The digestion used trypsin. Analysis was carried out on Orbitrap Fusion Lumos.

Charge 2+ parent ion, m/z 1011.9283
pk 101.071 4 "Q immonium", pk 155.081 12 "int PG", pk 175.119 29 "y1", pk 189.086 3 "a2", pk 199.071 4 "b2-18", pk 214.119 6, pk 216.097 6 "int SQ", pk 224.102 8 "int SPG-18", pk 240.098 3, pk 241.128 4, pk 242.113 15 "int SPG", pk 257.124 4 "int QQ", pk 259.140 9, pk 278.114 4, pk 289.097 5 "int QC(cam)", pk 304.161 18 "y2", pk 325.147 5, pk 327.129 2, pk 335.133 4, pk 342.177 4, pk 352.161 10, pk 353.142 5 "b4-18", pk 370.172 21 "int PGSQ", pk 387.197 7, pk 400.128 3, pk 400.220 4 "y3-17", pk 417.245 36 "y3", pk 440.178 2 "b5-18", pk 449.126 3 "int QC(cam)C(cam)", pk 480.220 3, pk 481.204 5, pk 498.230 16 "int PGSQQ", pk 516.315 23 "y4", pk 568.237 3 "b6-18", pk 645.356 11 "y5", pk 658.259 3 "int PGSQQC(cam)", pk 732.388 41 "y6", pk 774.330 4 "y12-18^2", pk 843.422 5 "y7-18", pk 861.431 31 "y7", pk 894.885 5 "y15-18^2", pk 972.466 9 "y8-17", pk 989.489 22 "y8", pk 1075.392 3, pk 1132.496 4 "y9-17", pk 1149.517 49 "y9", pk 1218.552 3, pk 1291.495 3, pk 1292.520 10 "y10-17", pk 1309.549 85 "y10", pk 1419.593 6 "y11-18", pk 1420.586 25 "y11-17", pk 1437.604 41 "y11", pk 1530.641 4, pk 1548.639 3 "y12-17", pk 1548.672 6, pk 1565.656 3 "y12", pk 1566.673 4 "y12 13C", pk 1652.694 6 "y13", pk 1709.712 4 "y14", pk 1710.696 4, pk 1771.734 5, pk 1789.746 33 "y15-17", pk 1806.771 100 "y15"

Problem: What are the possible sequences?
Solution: ESPGSQQC(cam)C(cam)QESEVLER
Estimated confidence: near certain, 99%
Competing matches: none found

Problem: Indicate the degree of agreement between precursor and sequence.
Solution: The expected m/z is 1011.9282, making the error +0.1 ppm.